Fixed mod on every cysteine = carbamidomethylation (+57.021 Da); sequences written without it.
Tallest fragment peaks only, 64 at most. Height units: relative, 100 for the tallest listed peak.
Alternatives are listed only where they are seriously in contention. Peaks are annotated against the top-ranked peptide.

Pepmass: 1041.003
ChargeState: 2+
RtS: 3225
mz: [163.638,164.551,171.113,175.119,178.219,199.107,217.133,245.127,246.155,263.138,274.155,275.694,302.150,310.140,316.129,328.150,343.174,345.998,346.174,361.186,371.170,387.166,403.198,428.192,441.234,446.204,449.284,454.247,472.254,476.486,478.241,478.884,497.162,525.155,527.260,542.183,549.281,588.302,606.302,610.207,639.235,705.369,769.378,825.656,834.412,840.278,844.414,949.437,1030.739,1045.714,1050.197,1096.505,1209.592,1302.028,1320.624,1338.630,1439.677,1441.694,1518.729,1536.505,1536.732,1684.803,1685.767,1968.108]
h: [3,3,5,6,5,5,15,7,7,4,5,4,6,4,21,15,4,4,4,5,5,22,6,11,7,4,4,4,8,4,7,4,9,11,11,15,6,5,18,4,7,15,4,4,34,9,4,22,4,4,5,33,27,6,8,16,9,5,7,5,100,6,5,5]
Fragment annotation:
* 175.119 = y1
* 246.155 = y2
* 478.241 = y4
* 549.281 = y5
* 606.302 = y6
* 705.369 = y7
* 834.412 = y8
* 949.437 = y9
* 1096.505 = y10
* 1209.592 = y11
* 1338.630 = y12
* 1439.677 = y13
* 1536.732 = y14
* 1320.624 = y12-18
* 1518.729 = y14-18
* 527.260 = b6-18
* 171.113 = internal PT-28
* 199.107 = internal PT
* 217.133 = internal PF-28
* 245.127 = internal PF
* 302.150 = internal GPF
* 310.140 = internal PTE-18
* 328.150 = internal PTE
* 346.174 = internal FPT
* 441.234 = internal PTEL
* 588.302 = internal PTELF
Putative peptide: VGSGPFPTELFDEVGATMAR [near certain]
Calculated monoisotopic mass: 2079.9935 Da
Share of listed intensity explained: 62%
Backbone bonds with an ion: 13 of 19
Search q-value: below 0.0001
Order taken from the database: V1-F6, T17-M18

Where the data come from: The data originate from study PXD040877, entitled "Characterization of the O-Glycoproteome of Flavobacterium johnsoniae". Material from Flavobacterium johnsoniae UW101 was analysed. Sample conditions: strain: UW101; extract: SDS-PAGE gel bands, trypsin digest. The proteins underwent trypsin digestion. Mass spectrometer: Orbitrap Fusion Lumos.